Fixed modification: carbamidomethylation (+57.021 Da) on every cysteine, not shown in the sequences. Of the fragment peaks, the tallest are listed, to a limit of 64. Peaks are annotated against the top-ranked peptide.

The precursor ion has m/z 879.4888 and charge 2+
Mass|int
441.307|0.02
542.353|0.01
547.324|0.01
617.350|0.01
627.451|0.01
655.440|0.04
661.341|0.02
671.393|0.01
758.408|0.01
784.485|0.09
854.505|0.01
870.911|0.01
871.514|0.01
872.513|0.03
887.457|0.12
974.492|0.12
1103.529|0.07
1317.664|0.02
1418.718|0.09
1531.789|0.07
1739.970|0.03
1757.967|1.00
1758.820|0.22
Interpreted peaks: b4 441.307 | internal-LITK(+86.04) 542.353 | y5 547.324 | b5 655.440 | b6 784.485 | b7 871.514 | y8 887.457 | y9 974.492 | y10 1103.529 | y11 1317.664 | y12 1418.718 | y13 1531.789 | precursor 1757.967
Sequence: ILITK(+86.04)ESPQDSAITR (highly likely, 90%)
PTMs: hydroxyisobutyrylation on K5
Chemical formula: C76H132N20O27
Calculated mass: 1756.9571 Da
Cleavages seen: 7 of 14
Protein match: Rab GTPase-activating protein 1 (Rabgap1, A2AWA9)
Species: Mus musculus
Precursor neutral mass: 1756.963 Da
Order taken from the database: P8-D10, S11-R15

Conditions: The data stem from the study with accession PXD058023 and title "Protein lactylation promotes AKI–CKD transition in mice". Sample: Mus musculus. Sample conditions: material: kidney. Digested with trypsin. Instrument used: timsTOF Pro. Where isotope peaks gave a fragment's charge, it was converted to its singly charged m/z.